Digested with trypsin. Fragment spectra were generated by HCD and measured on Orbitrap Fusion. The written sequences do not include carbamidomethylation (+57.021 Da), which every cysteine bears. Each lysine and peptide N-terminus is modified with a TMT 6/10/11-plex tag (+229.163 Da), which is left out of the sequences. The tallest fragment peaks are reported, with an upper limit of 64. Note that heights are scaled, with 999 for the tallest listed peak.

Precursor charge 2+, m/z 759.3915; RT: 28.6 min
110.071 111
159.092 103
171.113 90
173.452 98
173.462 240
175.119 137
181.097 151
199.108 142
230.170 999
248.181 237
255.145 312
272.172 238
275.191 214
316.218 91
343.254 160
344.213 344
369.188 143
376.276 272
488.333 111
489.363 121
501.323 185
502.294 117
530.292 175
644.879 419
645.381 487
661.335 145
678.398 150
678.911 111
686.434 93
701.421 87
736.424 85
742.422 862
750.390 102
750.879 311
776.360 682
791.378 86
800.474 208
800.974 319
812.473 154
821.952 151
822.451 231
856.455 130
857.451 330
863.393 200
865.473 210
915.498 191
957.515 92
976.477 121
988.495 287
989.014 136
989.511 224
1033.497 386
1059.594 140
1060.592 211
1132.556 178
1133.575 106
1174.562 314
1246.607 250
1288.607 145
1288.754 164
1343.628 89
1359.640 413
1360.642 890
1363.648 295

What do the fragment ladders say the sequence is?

The precursor sits at m/z 759.3915 with charge 2+, so the neutral mass is 1516.768 Da.

From the C-terminus, the y series, with water plus one proton (19.018) as its origin:
y1 175.119: +156.101 = R
y2 272.172: +97.053 = P
y ion 742.422: +470.250 = unidentified residues
y ion 857.451: +115.029 = maybe D
y ion 988.495: +131.044 = M
y ion 1174.562: +186.067 = W
Delta mass, final y ion to intact peptide (MH+): 343.21 = N with the terminal +229.16

From a start of one proton (1.007), the b ions read from the N-terminal end:
b1 344.213: +343.206 = N with the terminal +229.16
b2 530.292: +186.079 = W
b3 661.335: +131.043 = M
b4 776.360: +115.025 = maybe D
b5 863.393: +87.033 = S
b6 976.477: +113.084 = L/I
b7 1033.497: +57.020 = G
b9 1246.607: +213.110 = maybe G + R, or N + V; order not shown
MH+ minus water minus the last b ion: 253.16 = maybe P + R; order not shown

These singly charged ions give only part of the sequence: NWM<115.025>SLG<213.110>PR. Each L may be isoleucine.

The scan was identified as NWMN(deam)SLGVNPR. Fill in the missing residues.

- N(deam): calculated 115.027, observed 115.025
- VN: calculated 213.111, observed 213.110
Calculated mass 1516.766 Da; observed 1516.768 Da.

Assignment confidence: 0.99
Annotation: 230.170 whole tag, 742.422 y7, 776.360 b4, 1033.497 b7, 344.213 b1, 857.451 y8, 1174.562 y10, 255.145 y2-NH3, 750.879 precursor-NH3++, 988.495 y9, 1246.607 b9, 272.172 y2, 863.393 b5, 530.292 b2, 661.335 b3, 369.188 y3-NH3, 175.119 y1, 976.477 b6, 502.294 a2, 159.092 W immonium, 750.390 precursor-H2O++, 316.218 a1